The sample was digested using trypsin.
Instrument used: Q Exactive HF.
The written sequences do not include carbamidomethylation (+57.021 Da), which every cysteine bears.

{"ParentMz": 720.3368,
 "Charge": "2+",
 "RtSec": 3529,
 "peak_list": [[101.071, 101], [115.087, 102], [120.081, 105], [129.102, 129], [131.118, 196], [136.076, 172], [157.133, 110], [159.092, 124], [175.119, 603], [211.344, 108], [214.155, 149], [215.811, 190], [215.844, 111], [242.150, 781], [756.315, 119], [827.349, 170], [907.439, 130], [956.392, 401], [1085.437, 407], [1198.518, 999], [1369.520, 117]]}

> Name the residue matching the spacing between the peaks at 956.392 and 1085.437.
With a residue mass of 129.043, glutamate (E) matches the gap of 129.045.

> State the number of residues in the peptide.
The peptide is 12 residues long.

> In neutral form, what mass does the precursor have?
1438.659 Da, the result of (m/z minus 1.00728) times 2.

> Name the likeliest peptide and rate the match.
LQIEEATSDYDR, probability 99%

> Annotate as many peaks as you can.
1198.518  y10
242.150  b2
175.119  y1
1085.437  y9
956.392  y8
136.076  immonium Y
827.349  y7
214.155  a2
756.315  y6
101.071  immonium Q